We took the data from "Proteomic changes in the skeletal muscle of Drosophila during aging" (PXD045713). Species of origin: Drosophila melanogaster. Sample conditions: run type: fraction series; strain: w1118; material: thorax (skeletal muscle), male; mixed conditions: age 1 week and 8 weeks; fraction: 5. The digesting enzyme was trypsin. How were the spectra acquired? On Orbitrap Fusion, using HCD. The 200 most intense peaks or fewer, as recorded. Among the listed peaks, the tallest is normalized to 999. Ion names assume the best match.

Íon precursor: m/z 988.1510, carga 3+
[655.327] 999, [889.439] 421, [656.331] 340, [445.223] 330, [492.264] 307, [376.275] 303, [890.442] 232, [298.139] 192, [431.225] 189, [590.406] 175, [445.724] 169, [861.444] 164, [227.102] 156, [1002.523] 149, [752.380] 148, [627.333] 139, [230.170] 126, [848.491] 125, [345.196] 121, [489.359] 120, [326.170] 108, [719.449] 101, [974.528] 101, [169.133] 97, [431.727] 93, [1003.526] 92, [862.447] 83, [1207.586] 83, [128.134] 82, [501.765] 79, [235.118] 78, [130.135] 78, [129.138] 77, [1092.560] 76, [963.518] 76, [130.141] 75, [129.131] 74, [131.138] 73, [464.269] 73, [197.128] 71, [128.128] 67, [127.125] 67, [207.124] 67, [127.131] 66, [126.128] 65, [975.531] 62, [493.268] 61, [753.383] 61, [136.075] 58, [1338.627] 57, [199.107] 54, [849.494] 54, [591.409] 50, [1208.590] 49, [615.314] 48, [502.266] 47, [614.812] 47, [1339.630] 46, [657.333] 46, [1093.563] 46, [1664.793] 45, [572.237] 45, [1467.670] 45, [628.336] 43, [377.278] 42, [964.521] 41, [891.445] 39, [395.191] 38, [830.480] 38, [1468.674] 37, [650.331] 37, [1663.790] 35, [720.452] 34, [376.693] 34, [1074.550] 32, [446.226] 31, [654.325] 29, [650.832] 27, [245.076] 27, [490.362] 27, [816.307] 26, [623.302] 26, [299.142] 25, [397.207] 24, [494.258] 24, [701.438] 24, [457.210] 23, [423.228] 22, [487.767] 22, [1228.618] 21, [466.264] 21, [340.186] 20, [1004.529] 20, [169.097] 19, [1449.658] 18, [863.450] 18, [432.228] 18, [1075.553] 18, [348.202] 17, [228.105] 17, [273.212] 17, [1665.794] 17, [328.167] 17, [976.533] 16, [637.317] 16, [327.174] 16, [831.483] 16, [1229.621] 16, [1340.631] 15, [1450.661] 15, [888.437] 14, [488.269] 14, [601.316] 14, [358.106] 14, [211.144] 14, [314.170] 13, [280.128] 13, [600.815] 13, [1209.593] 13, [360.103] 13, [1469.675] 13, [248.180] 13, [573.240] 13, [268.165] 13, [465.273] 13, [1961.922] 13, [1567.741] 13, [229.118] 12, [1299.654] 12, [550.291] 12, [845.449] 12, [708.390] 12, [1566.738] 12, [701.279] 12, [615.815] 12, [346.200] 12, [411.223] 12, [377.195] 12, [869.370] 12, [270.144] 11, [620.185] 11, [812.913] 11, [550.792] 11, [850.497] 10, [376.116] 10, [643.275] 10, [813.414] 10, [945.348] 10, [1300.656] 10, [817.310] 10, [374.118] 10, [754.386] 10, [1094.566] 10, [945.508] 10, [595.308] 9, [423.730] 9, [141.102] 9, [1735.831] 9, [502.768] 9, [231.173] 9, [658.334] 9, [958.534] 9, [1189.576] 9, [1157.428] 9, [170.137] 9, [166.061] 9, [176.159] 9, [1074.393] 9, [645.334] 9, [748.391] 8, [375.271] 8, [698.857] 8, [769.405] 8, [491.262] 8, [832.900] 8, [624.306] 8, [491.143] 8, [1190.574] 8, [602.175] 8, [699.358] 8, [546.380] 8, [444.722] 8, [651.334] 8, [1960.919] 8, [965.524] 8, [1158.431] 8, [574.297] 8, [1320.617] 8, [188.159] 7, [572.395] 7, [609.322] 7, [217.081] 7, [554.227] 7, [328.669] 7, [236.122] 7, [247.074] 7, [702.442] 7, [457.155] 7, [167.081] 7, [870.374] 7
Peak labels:
ion	m/z
y1	376.275
y2	489.359
y3	590.406
y4	719.449
y5	848.491
y6	963.518
y7	1092.560
y8	1207.586
y9	1338.627
y10	1467.670
y11	1566.738
y12	1663.790
y15	1960.919
b1	345.196
b2	492.264
b3	655.327
b4	752.380
b5	889.439
b5(2+)	445.223
b6	1002.523
b6(2+)	501.765
b7(2+)	550.291
b8	1228.618
b8(2+)	614.812
b9	1299.654
b9(2+)	650.331
b10(2+)	698.857
b11(2+)	748.391
b12(2+)	812.913
y3-H2O	572.395
y4-H2O	701.438
y5-H2O	830.480
y6-H2O	945.508
y7-H2O	1074.550
y8-H2O	1189.576
y9-H2O	1320.617
y10-H2O	1449.658
b3-H2O	637.317
a2	464.269
a3	627.333
a5	861.444
a6	974.528
int AP-CO	141.102
int AP	169.097
int PV-CO	169.133
int PV	197.128
int PE-CO	199.107
int PH-CO	207.124
int LP	211.144
int DE-CO	217.081
int PE	227.102
int VE	229.118
int PH	235.118
int DE	245.076
int MD	247.074
int APV	268.165
int PEA-H2O	280.128
int PEA	298.139
int PVE	326.170
int LPE	340.186
int PHL	348.202
int EMD-H2O	358.106
int DED	360.103
int EDE	374.118
int EMD	376.116
int PEAP	395.191
int EAPV	397.207
int LPEA	411.223
int PVEM	457.210
int MDED	491.143
int PEAPV	494.258
int PVEMD	572.237
int PHLPE	574.297
int PEAPVE	623.302
int PHLPEA	645.334
int PVEMDE	701.279
immonium Y	136.075
whole tag	230.170
reporter ion	126.128
reporter ion	127.125
reporter ion	127.131
reporter ion	128.128
reporter ion	128.134
reporter ion	129.131
reporter ion	129.138
reporter ion	130.135
reporter ion	130.141
reporter ion	131.138
int PV-CO 13C	170.137
int PE 13C	228.105
whole tag 13C	231.173
int PH 13C	236.122
int PEA 13C	299.142
int PVE 13C	327.174
b1 13C	346.200
y1 13C	377.278
b5(2+) 13C	445.724
b5(2+) 13C2	446.226
a2 13C	465.273
y2 13C	490.362
b2 13C	493.268
b6(2+) 13C	502.266
b6(2+) 13C2	502.768
b7(2+) 13C	550.792
int PVEMD 13C	573.240
y3 13C	591.409
b8(2+) 13C	615.314
b8(2+) 13C2	615.815
int PEAPVE 13C	624.306
a3 13C	628.336
b9(2+) 13C	650.832
b9(2+) 13C2	651.334
b3 13C	656.331
b3 13C2	657.333
b3 13C3	658.334
b10(2+) 13C	699.358
y4-H2O 13C	702.442
y4 13C	720.452
b4 13C	753.383
b4 13C2	754.386
b12(2+) 13C	813.414
y5-H2O 13C	831.483
y5 13C	849.494
y5 13C2	850.497
a5 13C	862.447
a5 13C2	863.450
b5 13C	890.442
b5 13C2	891.445
y6 13C	964.521
y6 13C2	965.524
a6 13C	975.531
a6 13C2	976.533
b6 13C	1003.526
b6 13C2	1004.529
y7-H2O 13C	1075.553
y7 13C	1093.563
y7 13C2	1094.566
y8-H2O 13C	1190.574
y8 13C	1208.590
y8 13C2	1209.593
b8 13C	1229.621
b9 13C	1300.656
y9 13C	1339.630
y9 13C2	1340.631
y10-H2O 13C	1450.661
y10 13C	1468.674
y10 13C2	1469.675
y11 13C	1567.741
y12 13C	1664.793
y12 13C2	1665.794
y15 13C	1961.922
Rank 1: (+229.16)-DFYPHLPEAPVEMDEDEETIK(+229.16)
Confidence: secure, 99%
Molecular formula: C127[13C]8H202N26[15N]2O44S
Mass error: -1.6 ppm
Explained intensity: 91%
Cleavages seen: 20 of 20
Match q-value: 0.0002
Protein's organism: Drosophila melanogaster
Measured neutral mass: 2961.431 Da
Order taken from the database: none